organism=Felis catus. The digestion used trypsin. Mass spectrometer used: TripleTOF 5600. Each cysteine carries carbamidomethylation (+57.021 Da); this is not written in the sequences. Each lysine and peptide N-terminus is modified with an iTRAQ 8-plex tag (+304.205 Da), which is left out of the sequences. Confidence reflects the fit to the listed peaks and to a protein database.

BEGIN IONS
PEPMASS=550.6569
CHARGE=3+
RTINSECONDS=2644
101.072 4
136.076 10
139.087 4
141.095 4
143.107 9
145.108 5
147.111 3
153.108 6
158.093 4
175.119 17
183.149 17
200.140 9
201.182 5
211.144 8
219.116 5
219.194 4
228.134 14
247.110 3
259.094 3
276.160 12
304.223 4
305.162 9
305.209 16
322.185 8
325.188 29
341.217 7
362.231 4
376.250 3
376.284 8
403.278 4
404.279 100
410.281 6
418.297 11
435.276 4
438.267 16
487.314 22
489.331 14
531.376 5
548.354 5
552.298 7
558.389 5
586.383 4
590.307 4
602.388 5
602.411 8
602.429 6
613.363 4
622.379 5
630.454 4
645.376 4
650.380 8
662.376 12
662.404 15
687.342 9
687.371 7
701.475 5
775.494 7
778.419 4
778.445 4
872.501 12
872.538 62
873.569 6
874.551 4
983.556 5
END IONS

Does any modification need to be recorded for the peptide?
Yes. Modification entry: oxidation on M2.

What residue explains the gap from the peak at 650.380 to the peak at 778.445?
Peak-to-peak difference 128.065; matches glutamine (Q), residue mass 128.059.

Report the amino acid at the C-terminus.
R (arginine).

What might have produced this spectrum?
VM[Oxidation]VQPINLIFR
Certainty: almost certain

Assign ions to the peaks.
imm(Q) = 101.072 | y1-NH3+ = 158.093 | y1+ = 175.119 | int PI-CO = 183.149 | int VQ-CO = 200.140 | int PI = 211.144 | int M[Oxidation]V-CO = 219.116 | int VQ = 228.134 | int M[Oxidation]V = 247.110 | y2-NH3+ = 305.162 | y2+ = 322.185 | int VQP = 325.188 | int INL = 341.217 | a1+ = 376.284 | b1+ = 404.279 | y3+ = 435.276 | y4+ = 548.354 | a3+ = 622.379 | y5-NH3+ = 645.376 | b3+ = 650.380 | y5+ = 662.404 | y6+ = 775.494 | b4+ = 778.445 | y7+ = 872.538 | y8-NH3+ = 983.556

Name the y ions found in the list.
y1, y2, y3, y4, y5, y6 and y7.

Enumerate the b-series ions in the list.
b1, b3 and b4.

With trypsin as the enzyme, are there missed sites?
Missed sites: 0.

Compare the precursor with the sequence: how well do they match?
A theoretical m/z of 550.6620 puts the error at -9.2 ppm.